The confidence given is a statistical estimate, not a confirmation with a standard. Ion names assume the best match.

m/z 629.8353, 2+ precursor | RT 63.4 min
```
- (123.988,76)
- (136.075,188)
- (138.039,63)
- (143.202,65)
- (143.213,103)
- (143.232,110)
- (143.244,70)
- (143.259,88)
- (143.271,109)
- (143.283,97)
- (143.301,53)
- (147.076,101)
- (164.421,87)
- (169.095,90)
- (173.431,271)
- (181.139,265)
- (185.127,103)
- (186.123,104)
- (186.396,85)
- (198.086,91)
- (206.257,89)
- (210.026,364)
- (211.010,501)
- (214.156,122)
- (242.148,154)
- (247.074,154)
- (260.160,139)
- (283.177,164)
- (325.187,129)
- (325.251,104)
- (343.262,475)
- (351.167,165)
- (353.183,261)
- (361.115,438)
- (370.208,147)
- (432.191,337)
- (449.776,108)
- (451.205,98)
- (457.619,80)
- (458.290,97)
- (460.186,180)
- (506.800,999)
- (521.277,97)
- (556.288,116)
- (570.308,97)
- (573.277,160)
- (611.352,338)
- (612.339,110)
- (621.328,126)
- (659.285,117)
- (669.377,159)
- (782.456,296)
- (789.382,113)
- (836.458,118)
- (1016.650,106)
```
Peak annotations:
181.139	y1
247.074	b2
325.251	y2-H2O
343.262	y2
361.115	b3
432.191	a4
449.776	y7^2
458.290	y3
460.186	b4
506.800	y8^2
556.288	y4-NH3
573.277	b5
621.328	p-NH3^2
669.377	y5-NH3
782.456	y6-NH3
Best match: MDNVLIDDR[Label:13C(6)]R[Label:13C(6)] (confidence 99%)
Chemical formula: C38[13C]12H87N17O18S; Calculated monoisotopic mass: 1257.6538 Da; Mass error: +1.8 ppm; Share of listed intensity explained: 42%; Cleavages seen: 7 of 9; Source protein: Peptidyl-prolyl cis-trans isomerase-like 4 (PPIL4, Q8WUA2); Residues whose order the peaks leave open: M1-D2, I6-D7

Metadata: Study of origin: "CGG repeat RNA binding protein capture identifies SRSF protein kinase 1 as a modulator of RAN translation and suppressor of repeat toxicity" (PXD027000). organism=Homo sapiens. Digest: trypsin. Instrument: Orbitrap Fusion (fragmentation by HCD).